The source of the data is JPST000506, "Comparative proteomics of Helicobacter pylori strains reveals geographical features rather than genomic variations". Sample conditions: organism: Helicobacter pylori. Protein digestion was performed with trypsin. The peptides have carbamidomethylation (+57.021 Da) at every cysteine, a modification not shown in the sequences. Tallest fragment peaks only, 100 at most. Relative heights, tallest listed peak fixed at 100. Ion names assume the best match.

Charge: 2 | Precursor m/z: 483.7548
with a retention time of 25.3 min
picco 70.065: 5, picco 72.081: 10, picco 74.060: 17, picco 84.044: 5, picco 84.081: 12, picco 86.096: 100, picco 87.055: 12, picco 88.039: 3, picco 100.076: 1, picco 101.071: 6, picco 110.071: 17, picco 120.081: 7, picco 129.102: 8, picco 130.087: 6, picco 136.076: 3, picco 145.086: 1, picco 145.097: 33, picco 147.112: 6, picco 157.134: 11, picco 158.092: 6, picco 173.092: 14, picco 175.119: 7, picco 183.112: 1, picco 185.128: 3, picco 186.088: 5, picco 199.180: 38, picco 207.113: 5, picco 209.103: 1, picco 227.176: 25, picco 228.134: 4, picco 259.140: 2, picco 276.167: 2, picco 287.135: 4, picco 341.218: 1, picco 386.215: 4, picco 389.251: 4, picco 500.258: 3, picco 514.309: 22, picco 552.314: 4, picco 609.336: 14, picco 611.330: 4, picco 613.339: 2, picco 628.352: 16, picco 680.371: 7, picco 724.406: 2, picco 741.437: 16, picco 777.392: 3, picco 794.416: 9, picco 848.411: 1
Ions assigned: 175.119 = y1, 276.167 = y2, 389.251 = y3, 552.314 = y4, 609.336 = y5, 680.371 = y6, 794.416 = y7, 173.092 = b2, 287.135 = b3, 158.092 = y1-17, 777.392 = y7-17, 74.060 = a1, 145.097 = a2, 259.140 = a3, 186.088 = AN internal, 86.096 = immonium L/I, 87.055 = immonium N, 136.076 = immonium Y
Top hit: TANAGYLTR
P(correct): 99%
Modifications: none
Share of listed intensity explained: 50%